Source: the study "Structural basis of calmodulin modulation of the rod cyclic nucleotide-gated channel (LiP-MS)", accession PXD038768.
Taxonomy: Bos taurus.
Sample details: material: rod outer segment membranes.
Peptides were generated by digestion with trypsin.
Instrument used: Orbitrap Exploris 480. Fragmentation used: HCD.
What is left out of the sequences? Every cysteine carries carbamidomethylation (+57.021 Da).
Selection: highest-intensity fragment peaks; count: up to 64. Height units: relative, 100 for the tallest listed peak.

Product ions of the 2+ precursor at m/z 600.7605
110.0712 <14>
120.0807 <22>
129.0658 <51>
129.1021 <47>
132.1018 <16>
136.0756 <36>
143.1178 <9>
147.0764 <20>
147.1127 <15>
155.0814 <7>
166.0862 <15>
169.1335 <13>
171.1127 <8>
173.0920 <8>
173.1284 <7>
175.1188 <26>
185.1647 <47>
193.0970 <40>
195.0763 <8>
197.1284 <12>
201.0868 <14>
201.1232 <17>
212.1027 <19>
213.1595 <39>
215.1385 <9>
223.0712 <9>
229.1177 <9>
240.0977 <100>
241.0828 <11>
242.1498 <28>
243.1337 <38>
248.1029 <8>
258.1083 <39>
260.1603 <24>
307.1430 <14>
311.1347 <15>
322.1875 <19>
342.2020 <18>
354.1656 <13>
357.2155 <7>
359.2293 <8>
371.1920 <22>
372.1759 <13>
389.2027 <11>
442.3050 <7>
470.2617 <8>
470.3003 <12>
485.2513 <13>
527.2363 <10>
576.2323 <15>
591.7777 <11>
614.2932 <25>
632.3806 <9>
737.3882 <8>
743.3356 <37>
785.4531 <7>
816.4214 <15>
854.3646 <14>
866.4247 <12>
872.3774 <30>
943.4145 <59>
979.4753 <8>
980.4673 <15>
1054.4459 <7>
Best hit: EQAEEERYF
Match probability: 0.99
Other contenders: none
Molecular formula: C52H73N13O20 | Calculated mass: 1199.5095 Da | Precursor error: -2.5 ppm | Protein match: ATPase inhibitor, mitochondrial (ATP5IF1, P01096) | Location: 51-59 | Protein's organism: Bos taurus | Measured neutral mass: 1199.506 Da | Peptide ends: one end was not made by the enzyme
Matched peaks: 240.10 b2-H2O, 943.41 y7, 258.11 b2, 743.34 y5, 136.08 immonium Y, 872.38 b7, 614.29 y4, 120.08 immonium F, 311.13 b3-H2O, 166.09 y1, 854.36 b7-H2O, 372.18 y5^2, 485.25 y3, 241.08 b2-NH3, 527.24 y8-H2O^2, 1054.45 y8-NH3